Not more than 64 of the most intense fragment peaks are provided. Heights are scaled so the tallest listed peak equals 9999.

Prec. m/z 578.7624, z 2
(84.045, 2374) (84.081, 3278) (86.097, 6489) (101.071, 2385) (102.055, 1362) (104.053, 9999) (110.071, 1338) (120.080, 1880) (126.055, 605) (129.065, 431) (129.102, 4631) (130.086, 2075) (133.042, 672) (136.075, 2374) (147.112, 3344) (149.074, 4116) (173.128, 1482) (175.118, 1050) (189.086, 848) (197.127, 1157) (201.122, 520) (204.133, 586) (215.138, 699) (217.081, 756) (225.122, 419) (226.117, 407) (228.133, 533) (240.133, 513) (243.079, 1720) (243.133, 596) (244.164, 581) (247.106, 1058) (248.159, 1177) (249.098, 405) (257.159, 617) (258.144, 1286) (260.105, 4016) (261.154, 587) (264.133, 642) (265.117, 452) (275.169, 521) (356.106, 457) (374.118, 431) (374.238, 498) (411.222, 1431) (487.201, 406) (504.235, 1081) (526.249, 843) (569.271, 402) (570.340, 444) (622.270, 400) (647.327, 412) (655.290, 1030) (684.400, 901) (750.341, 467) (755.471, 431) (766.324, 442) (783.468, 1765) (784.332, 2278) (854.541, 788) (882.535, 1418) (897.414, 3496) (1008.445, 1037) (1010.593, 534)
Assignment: MQIEEDYTK [0.99]
Modified residues: none
Elemental formula: C49H77N11O19S
Calculated mass: 1155.5118 Da
Backbone bonds with an ion: 7 of 8
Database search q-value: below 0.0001
Protein match: Plectin b (LOC115567390, A0A671WSJ2)
Species: Sparus aurata
Measured neutral mass: 1155.510 Da
Peaks accounted for: 147.112 = y1, 248.159 = y2, 411.222 = y3, 526.249 = y4, 655.290 = y5, 784.332 = y6, 897.414 = y7, 260.105 = b2, 129.102 = y1-H2O, 130.086 = y1-NH3, 766.324 = y6-H2O, 1008.445 = y8-NH3, 504.235 = y8-H2O^2, 243.079 = b2-NH3, 215.138 = int. IE-CO, 225.122 = int. IE-H2O, 243.133 = int. IE, 247.106 = int. YT-H2O, 265.117 = int. YT, 356.106 = int. EED-H2O, 374.118 = int. EED, 487.201 = int. IEED, 84.045 = imm(E-H2O), 84.081 = imm(K-NH3), 86.097 = imm(L/I), 101.071 = imm(Q), 102.055 = imm(E), 104.053 = imm(M), 136.075 = imm(Y)

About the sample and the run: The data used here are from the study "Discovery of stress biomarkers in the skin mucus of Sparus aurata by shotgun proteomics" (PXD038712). Origin (species): Sparus aurata. Sample conditions: material: skin mucus; treatment: hypoxia. enzyme=trypsin. Spectrometer: Q Exactive.